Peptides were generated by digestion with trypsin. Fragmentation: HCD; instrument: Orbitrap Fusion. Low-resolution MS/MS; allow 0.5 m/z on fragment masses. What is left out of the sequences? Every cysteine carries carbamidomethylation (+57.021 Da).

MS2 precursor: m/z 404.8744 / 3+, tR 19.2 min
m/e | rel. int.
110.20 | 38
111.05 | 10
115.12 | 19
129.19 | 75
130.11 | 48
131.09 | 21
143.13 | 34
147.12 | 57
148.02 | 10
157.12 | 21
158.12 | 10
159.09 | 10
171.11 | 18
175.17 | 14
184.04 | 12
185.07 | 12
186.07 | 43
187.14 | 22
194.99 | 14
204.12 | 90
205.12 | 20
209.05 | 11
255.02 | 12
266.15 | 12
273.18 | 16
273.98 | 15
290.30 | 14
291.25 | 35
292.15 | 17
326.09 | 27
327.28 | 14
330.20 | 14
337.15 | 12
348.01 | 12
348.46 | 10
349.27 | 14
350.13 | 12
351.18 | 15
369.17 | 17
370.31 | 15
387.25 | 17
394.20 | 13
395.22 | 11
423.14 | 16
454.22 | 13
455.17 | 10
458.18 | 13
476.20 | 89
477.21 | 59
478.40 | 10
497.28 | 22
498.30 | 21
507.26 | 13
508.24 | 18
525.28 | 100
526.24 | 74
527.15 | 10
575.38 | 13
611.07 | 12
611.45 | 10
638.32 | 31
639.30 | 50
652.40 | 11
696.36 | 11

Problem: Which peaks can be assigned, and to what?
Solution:
147.12  y1 +K
204.12  y2 +G
291.25  y3 +S
476.20  y6 +AGG
575.38  y7 +V
326.09  b3 +MGH
454.22  b5 +AG
525.28  b6 +A
638.32  b7 +I
129.19  y1-H2O
186.07  y2-H2O
273.18  y3-H2O
330.20  y4-H2O
387.25  y5-H2O
171.11  b2-H2O
507.26  b6-H2O
369.17  b8++ or a4
110.20  imm H

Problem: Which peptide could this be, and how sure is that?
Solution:
* MGHAGAIVAGGSGK	0.99

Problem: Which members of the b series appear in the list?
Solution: b3, b5, b6 and b7.

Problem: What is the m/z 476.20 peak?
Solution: Peak at m/z 476.20, assigned y6: the last 6 residues (AGGSGK), charge 1+.

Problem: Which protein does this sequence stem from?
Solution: Succinate--CoA ligase [ADP-forming] subunit alpha, mitochondrial (AB1Y20_003995, A0AB34J7W1), residues 255 to 268.

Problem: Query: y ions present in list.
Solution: y1, y2, y3, y6 and y7.